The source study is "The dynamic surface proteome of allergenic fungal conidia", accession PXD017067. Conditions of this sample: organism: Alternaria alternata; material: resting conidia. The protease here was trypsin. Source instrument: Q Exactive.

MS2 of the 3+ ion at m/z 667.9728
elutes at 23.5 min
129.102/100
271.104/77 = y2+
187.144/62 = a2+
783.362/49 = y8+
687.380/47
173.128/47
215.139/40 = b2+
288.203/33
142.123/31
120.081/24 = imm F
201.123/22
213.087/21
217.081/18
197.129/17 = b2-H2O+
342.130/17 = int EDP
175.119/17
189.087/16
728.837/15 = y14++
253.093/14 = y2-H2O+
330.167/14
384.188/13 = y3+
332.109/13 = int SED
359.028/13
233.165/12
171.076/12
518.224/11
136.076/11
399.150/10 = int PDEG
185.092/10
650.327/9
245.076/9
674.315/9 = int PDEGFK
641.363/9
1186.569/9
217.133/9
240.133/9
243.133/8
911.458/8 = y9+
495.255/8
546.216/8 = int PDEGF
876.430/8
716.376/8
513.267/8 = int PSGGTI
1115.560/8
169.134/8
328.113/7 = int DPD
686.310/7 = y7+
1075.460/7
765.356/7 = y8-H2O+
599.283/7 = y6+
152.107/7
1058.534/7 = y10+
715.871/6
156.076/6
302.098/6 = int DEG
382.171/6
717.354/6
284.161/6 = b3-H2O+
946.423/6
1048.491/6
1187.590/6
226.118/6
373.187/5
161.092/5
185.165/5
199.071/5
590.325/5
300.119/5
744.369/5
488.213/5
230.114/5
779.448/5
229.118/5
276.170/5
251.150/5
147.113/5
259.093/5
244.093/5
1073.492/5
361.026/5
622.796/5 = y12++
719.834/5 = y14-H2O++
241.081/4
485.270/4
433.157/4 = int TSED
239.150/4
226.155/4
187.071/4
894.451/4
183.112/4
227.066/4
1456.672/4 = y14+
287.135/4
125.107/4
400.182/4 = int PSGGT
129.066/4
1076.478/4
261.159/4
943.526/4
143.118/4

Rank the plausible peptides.
ITSEDPDEGFKPSGGTIHD (firm)

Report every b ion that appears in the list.
b2.